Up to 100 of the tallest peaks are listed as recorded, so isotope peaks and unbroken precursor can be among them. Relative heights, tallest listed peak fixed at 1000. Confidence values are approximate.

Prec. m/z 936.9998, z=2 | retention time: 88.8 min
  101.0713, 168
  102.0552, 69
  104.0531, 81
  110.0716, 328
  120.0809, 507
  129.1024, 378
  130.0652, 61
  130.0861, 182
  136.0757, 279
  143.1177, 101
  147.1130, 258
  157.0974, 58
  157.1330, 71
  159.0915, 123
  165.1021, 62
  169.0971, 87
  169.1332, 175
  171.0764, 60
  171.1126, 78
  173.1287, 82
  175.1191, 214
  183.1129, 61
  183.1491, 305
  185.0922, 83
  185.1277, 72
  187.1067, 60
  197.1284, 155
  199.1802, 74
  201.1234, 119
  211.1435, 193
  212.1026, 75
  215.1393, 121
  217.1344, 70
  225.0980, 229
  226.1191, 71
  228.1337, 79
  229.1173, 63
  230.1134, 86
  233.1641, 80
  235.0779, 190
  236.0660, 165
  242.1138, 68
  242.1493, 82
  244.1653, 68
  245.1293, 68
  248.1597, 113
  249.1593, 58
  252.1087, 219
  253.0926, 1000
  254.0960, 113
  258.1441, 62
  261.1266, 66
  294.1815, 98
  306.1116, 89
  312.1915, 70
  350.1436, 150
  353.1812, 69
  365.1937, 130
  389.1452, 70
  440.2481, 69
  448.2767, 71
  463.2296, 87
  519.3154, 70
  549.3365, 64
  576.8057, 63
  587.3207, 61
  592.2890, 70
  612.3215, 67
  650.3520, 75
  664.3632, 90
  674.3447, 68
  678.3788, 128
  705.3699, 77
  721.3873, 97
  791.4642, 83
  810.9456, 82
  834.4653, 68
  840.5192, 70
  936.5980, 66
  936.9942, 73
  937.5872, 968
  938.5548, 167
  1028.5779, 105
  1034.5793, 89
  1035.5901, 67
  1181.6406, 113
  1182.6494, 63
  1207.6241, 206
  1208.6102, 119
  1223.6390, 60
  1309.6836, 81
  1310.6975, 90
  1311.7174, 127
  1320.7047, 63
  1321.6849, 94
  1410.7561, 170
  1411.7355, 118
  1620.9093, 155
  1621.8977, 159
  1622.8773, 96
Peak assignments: b2 253.0926; immonium F 120.0809; y1-H2O 129.1024; immonium H 110.0716; y1 147.1130; a2 225.0980; b2-H2O 235.0779; y1-NH3 130.0861; y13 1410.7561; immonium Q 101.0713; y15 1620.9093; b3 350.1436; y11 1181.6406; y2 248.1597; b2 M+1 254.0960; internal-PIT-H2O 294.1815; y7 721.3873; y10 1034.5793; b4 463.2296; y15²⁺ 810.9456; immonium M 104.0531; y6 650.3520; precursor²⁺ 936.9942; y4 448.2767; internal-PIT 312.1915; y5 519.3154; internal-PITQ 440.2481; y8 834.4653; internal-PITQFS 674.3447; y10 M+1 1035.5901; b11²⁺ 612.3215; b10²⁺ 576.8057; y11 M+1 1182.6494; internal-PITQF 587.3207; b11 1223.6390
Candidates:
- DHPITQFSLLAMASLTK [near certain]
PTMs: none | Chemical formula: C84H137N21O25S | Precursor mass error: +1.9 ppm | Bonds covered: 12 of 16 | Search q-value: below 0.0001 | Neutral mass: 1871.985 Da | Stretches of unproven order: D1-H2, T5-Q6, S8-L9, S14-L15

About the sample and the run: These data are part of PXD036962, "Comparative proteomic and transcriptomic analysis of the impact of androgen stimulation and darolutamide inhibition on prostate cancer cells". In terms of species, the sample is from Homo sapiens. Sample conditions: strain: VCaP; material: prostate cancer cell line. The enzyme used for digestion was trypsin. How were the spectra acquired? On Q Exactive Plus, using HCD.